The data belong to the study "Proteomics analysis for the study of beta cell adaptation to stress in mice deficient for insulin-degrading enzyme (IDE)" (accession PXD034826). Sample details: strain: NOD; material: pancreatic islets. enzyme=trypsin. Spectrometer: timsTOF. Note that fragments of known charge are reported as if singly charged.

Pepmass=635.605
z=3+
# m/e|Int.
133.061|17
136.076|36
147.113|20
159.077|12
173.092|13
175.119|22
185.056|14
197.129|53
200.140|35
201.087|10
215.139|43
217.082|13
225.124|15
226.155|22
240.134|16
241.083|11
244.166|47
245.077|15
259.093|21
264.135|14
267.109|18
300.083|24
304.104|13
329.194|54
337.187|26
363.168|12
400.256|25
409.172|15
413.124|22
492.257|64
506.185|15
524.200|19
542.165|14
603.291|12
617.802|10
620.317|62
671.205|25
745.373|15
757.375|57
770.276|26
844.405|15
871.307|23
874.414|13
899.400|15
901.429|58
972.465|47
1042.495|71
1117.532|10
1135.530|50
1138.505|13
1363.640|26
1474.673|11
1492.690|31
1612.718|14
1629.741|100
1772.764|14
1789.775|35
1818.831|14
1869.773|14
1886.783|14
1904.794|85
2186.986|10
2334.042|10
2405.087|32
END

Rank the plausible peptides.
DC(cam)HEEVYAGSHQYPGR - 99%

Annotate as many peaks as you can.
imm. Y (136.076), y1 (175.119), int(EE-H2O) (241.083), int(EE) (259.093), int(HE) (267.109), y3 (329.194), b3 (413.124), y4 (492.257), b4 (542.165), y5-NH3 (603.291), y11^2 (617.802), y5 (620.317), b5 (671.205), y6 (757.375), b6 (770.276), y7 (844.405), y8 (901.429), y9 (972.465), y10 (1135.530), y12 (1363.640), y13-H2O (1474.673), y13 (1492.690), y14-NH3 (1612.718), y14 (1629.741), y15 (1789.775), parent (1904.794)

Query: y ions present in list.
y1, y3, y4, y5, y6, y7, y8, y9, y10, y11, y12, y13, y14 and y15.

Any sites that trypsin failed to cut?
No, none.

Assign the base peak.
That peak, m/z 1629.741, is y14: the last 14 residues (HEEVYAGSHQYPGR), charge 1+.